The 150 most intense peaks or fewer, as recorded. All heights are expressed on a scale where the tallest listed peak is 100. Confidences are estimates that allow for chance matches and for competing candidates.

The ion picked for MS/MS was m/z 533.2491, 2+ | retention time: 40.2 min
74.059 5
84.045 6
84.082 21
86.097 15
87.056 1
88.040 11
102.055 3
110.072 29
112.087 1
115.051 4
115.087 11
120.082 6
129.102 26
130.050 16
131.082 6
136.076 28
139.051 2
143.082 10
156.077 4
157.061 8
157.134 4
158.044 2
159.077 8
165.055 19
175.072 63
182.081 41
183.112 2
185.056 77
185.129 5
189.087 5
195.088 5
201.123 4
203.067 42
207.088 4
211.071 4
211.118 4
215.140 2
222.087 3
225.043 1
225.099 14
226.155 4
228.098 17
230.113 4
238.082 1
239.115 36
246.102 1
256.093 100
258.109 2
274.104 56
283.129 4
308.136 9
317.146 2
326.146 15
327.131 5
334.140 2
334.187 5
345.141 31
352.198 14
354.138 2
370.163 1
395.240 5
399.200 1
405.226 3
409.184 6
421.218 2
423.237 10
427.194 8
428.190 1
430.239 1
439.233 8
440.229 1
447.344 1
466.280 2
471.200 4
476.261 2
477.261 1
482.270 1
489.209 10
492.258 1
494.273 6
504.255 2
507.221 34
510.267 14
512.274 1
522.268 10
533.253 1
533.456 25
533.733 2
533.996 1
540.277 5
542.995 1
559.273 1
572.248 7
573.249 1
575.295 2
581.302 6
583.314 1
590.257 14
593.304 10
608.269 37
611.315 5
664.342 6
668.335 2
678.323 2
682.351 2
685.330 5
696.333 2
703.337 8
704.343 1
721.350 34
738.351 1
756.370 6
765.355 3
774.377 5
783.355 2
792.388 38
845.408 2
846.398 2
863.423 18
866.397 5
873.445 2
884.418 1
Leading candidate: DSAAITHSTY (firm)
Calculated monoisotopic mass: 1064.4775 Da; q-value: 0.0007; Taxon: Homo sapiens; Stretches of unproven order: D1-S2
Matched peaks:
74.059 T immonium
86.097 L/I immonium
88.040 a1
110.072 H immonium
115.087 int AA-CO
131.082 int SA-CO
136.076 Y immonium
143.082 int AA
157.134 int AI-CO
159.077 int SA
175.072 a2
182.081 y1
185.056 b2-H2O
185.129 int AI
189.087 int ST
203.067 b2
207.088 int HS-H2O
211.118 int TH-CO
215.140 int IT
225.099 int HS
230.113 int SAA
239.115 int TH
256.093 b3-H2O
274.104 b3
283.129 y2
308.136 int THS-H2O
317.146 a4
326.146 int THS
327.131 b4-H2O
334.187 int ITH-H2O
345.141 b4
352.198 int ITH
370.163 y3
423.237 int AITH
427.194 int THST
439.233 int ITHS
489.209 y4-H2O
507.221 y4
559.273 b6
590.257 y5-H2O
608.269 y5
668.335 a7
678.323 b7-H2O
696.333 b7
703.337 y6-H2O
704.343 y6-H2O M+1
721.350 y6
765.355 b8-H2O
774.377 y7-H2O
792.388 y7
863.423 y8
866.397 b9-H2O
884.418 b9

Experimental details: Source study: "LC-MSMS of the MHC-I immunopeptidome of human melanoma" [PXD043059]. This sample is of Homo sapiens origin. Sample details: extract: MHC class I immunoprecipitated peptides. No protease step here; the peptides were measured undigested. Instrument = orbitrap.